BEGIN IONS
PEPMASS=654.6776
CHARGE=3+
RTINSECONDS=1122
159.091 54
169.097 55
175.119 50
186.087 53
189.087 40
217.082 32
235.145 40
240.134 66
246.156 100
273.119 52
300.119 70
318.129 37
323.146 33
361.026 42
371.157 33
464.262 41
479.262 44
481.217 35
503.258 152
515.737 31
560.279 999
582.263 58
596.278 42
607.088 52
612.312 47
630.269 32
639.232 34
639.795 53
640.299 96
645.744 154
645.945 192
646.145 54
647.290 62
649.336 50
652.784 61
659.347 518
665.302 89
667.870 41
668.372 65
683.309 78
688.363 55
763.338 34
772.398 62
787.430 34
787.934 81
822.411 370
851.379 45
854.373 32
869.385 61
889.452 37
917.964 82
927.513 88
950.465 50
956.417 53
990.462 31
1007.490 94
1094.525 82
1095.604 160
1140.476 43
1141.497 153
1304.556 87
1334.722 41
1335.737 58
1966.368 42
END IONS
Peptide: SETAPAAPAAPAPAEK(cm)TPVK
Confidence in the match: very low
Ions assigned: 189.087: a2, 217.082: b2, 300.119: b3-H2O, 318.129: b3, 371.157: b4-H2O, 464.262: y8++, 667.870: y13++, 668.372: y13++ 13C, 787.430: y16++, 927.513: y8, 1095.604: y10, 1334.722: y13, 1335.737: y13 13C

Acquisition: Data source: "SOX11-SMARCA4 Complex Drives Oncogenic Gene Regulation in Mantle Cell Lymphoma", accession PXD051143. Organism of origin: Homo sapiens. Sample conditions: strain: JVM2; material: nuclear protein extract; genotype: BioID2 only (control); treatment: doxycycline 0.1 ug/mL and biotin 50 uM; time: 24 h; extract: streptavidin pull-down of biotinylated proteins. The protease used was trypsin. Acquisition details: instrument Orbitrap Fusion Lumos, fragmentation HCD.